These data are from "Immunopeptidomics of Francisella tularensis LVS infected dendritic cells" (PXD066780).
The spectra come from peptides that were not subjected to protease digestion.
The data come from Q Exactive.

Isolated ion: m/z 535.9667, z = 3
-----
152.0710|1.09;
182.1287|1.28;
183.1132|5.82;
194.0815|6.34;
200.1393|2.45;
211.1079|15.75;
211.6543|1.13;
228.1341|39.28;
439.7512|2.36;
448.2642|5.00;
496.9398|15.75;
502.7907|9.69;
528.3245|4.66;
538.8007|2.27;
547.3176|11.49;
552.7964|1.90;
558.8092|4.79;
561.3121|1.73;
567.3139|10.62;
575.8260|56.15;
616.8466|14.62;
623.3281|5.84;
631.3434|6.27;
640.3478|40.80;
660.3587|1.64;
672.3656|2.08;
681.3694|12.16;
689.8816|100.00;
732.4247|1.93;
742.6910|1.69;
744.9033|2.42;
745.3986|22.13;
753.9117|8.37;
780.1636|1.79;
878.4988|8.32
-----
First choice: VQVEGPTPNRPRKQ
Confidence in the match: high
Mods: none
Elemental formula: C68H116N24O21
Precursor error: +2.2 ppm
Matched intensity: 82%
Bonds covered: 7 of 13
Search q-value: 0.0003
Organism: Mus musculus
Measured neutral mass: 1604.878 Da
Stretches of unproven order: P6-T7, P8-R10, P11-Q14
Ions assigned: 528.3245 y4, 448.2642 y7++, 547.3176 y9++, 575.8260 y10++, 640.3478 y11++, 689.8816 y12++, 753.9117 y13++, 228.1341 b2, 878.4988 y7-NH3, 439.7512 y7-NH3++, 538.8007 y9-NH3++, 567.3139 y10-NH3++, 631.3434 y11-H2O++, 681.3694 y12-NH3++, 744.9033 y13-H2O++, 745.3986 y13-NH3++, 211.1079 b2-NH3, 200.1393 a2